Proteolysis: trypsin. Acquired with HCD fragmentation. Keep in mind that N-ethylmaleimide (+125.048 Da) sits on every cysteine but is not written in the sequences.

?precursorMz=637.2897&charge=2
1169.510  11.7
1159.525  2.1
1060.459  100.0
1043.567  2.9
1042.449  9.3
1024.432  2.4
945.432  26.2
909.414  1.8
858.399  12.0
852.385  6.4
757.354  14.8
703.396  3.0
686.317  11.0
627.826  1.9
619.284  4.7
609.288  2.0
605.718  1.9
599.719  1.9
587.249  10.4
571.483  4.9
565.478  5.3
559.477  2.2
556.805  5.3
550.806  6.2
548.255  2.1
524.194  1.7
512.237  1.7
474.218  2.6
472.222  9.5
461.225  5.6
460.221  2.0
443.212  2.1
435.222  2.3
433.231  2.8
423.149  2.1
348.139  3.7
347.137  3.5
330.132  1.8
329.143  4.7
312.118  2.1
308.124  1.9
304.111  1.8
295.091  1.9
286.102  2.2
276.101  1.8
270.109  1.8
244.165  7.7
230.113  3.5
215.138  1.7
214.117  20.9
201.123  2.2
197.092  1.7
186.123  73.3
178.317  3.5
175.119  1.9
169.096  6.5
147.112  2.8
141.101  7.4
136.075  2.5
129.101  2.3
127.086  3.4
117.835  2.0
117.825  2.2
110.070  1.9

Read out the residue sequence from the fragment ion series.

Neutral mass 1272.565 Da (precursor m/z 637.2897, 2+).

Series: y; read from: C-terminus; start: water plus a proton (19.018):
y1 147.112: +128.094 = K
y2 244.165: +97.053 = P
y3 472.222: +228.057 = C(+125.05)
y4 587.249: +115.027 = D
y5 686.317: +99.068 = V
y6 757.354: +71.037 = A
y7 858.399: +101.045 = T
y8 945.432: +87.033 = S
y9 1060.459: +115.027 = D
y10 1159.525: +99.066 = V
Difference between MH+ and the last y ion: 114.05 = N

Beginning at a proton (1.007), read the b ions from the N-terminus:
b2 214.117: +213.110 = a gap that may be G + R, or N + V (this step gives no order)
b3 329.143: +115.026 = D

Record: peptide NVDSTAVDCPK, matched; mass 1272.566 Da, calculated.

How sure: firm, 99%
Peak identities: 147.112 y1 | 244.165 y2 | 472.222 y3 | 587.249 y4 | 686.317 y5 | 757.354 y6 | 858.399 y7 | 945.432 y8 | 1060.459 y9 | 1159.525 y10 | 214.117 b2 | 329.143 b3 | 129.101 y1-H2O | 1042.449 y9-H2O | 197.092 b2-NH3 | 312.118 b3-NH3 | 186.123 a2 | 286.102 DST-H2O internal | 304.111 DST internal